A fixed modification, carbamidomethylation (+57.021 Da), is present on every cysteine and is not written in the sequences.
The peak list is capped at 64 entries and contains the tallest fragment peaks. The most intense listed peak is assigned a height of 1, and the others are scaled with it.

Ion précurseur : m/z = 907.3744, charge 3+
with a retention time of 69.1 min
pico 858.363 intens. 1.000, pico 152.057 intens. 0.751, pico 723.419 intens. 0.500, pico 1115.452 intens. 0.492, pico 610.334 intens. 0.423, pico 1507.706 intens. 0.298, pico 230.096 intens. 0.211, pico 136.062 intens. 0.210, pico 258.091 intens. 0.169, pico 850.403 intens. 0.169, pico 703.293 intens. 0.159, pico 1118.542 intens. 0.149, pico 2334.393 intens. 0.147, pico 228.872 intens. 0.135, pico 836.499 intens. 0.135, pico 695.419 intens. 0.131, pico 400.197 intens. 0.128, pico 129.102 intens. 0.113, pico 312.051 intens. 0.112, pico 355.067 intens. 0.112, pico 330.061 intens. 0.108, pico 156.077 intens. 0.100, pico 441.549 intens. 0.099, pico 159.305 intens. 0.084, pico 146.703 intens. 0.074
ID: RNEPIIIS(ph)DDDEQPCPGSDTSSAH
Match confidence: 0.90
Theoretical neutral mass: 2719.1069 Da
Precursor mass error: -2.0 ppm
Explained intensity: 62%
Bonds covered: 8 of 23
From protein: E3 ubiquitin-protein ligase SHPRH (SHPRH, Q149N8)
Residues: 30-53
Protein's organism: Homo sapiens
Residues the ladder does not order: R1-E3, P4-I5, S8-D9, D10-Q13, P14-C15, P16-A23
What each peak is: y(1) 156.08, internal-PC-CO 230.10, internal-PC 258.09, b(3) 400.20, b(5) 610.33, a(6) 695.42, b(6) 723.42, b(7) 836.50, y(9) 858.36, y(11) 1115.45, b(9) 1118.54, b(13)-H3PO4 1507.71

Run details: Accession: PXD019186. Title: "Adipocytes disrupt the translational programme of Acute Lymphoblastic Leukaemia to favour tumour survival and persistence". The biological source of the sample is Homo sapiens. The sample: strain: Nalm-6; material: leukaemia cells isolated from co-culture; health: acute lymphoblastic leukaemia; medium: RPMI 1640 with 10% FBS; extract: phosphopeptides (TiO2 enrichment). Proteolytic enzyme: trypsin. Instrument | Q Exactive.